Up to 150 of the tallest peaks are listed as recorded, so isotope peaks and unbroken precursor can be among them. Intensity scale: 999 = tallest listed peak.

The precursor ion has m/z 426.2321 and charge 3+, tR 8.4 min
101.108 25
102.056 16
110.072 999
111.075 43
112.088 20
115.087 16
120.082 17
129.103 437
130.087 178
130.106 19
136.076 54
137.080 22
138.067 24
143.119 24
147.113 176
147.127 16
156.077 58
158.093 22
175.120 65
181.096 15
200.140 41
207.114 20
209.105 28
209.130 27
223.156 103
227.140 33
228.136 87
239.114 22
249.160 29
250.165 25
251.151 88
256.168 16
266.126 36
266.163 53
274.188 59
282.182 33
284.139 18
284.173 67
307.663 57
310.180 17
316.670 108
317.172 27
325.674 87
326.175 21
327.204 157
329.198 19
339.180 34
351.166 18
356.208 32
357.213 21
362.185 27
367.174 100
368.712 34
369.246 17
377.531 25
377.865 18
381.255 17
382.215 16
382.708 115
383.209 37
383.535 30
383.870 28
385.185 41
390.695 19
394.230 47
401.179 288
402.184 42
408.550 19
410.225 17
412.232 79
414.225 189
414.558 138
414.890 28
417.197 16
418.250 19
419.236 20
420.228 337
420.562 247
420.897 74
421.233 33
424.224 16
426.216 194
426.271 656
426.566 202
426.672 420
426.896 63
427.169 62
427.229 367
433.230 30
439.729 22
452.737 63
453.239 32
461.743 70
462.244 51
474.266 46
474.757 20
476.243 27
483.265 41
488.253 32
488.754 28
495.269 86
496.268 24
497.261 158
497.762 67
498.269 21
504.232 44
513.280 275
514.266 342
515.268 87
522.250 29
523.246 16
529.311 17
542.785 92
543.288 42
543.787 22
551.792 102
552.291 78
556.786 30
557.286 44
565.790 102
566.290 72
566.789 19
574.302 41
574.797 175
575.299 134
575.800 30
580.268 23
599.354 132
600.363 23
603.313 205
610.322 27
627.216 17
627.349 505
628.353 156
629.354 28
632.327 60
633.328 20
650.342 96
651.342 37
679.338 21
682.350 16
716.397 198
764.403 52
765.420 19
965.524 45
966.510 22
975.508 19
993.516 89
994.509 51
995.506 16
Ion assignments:
m/z 101.11: K immonium
m/z 102.06: E immonium
m/z 110.07: H immonium
m/z 111.08: H immonium 13C
m/z 112.09: R-NH3 immonium
m/z 129.10: y1-H2O
m/z 130.09: y1-NH3
m/z 130.11: y1-H2O 13C
m/z 147.11: y1
m/z 209.11: int AH
m/z 223.16: int LH-CO
m/z 239.11: int HT
m/z 251.15: int LH
m/z 266.13: int GAH
m/z 266.16: y2-H2O
m/z 284.17: y2
m/z 316.67: y6-H2O²⁺
m/z 317.17: y6-H2O²⁺ 13C
m/z 325.67: y6²⁺
m/z 326.18: y6²⁺ 13C
m/z 367.17: int HTGA
m/z 382.22: y7²⁺
m/z 382.71: b6²⁺
m/z 383.21: b6²⁺ 13C
m/z 401.18: b3
m/z 402.18: b3 13C
m/z 412.23: y4
m/z 420.23: parent-H2O³⁺
m/z 420.56: parent-H2O³⁺ 13C
m/z 420.90: parent-H2O³⁺ 13C2
m/z 421.23: parent-H2O³⁺ 13C3
m/z 424.22: b7-H2O²⁺
m/z 433.23: b7²⁺
m/z 452.74: b8-H2O²⁺
m/z 453.24: b8-H2O²⁺ 13C
m/z 461.74: b8²⁺
m/z 462.24: b8²⁺ 13C
m/z 488.25: b9-H2O²⁺
m/z 488.75: b9-H2O²⁺ 13C
m/z 495.27: y5-H2O
m/z 496.27: y5-H2O 13C
m/z 497.26: b9²⁺
m/z 497.76: b9²⁺ 13C
m/z 513.28: y5
m/z 514.27: b4
m/z 515.27: b4 13C
m/z 551.79: y10-H2O²⁺
m/z 552.29: y10-H2O²⁺ 13C
m/z 556.79: b10-H2O²⁺
m/z 565.79: b10²⁺
m/z 566.29: b10²⁺ 13C
m/z 566.79: b10²⁺ 13C2
m/z 599.35: a5
m/z 610.32: b5-NH3
m/z 627.35: b5
m/z 628.35: b5 13C
m/z 629.35: b5 13C2
m/z 632.33: y6-H2O
m/z 633.33: y6-H2O 13C
m/z 650.34: y6
m/z 651.34: y6 13C
m/z 764.40: b6
m/z 965.52: a9
m/z 975.51: b9-H2O
m/z 993.52: b9
Hits:
  REDLLHTGAHK (near certain, 99%)
Modifications: none
Theoretical neutral mass: 1275.6684 Da
Error: +4.8 ppm
Share of listed intensity explained: 57%
Bonds covered: 8 of 10
From protein: Tryptophan synthase beta chain (trpB-2, Q72EU8)
Location: 74-84
Organism: Nitratidesulfovibrio vulgaris
Measured neutral mass: 1275.674 Da

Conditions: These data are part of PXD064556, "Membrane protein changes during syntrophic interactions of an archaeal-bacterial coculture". Species listed for the study: Nitratidesulfovibrio vulgaris str. Hildenborough and Methanococcus maripaludis S2. Conditions of this sample: material: whole cells; medium: CCMA medium, anaerobic, 37 °C; time: stationary phase. Peptides were generated by digestion with trypsin. MS instrument: Orbitrap Exploris 480 | fragmentation: HCD.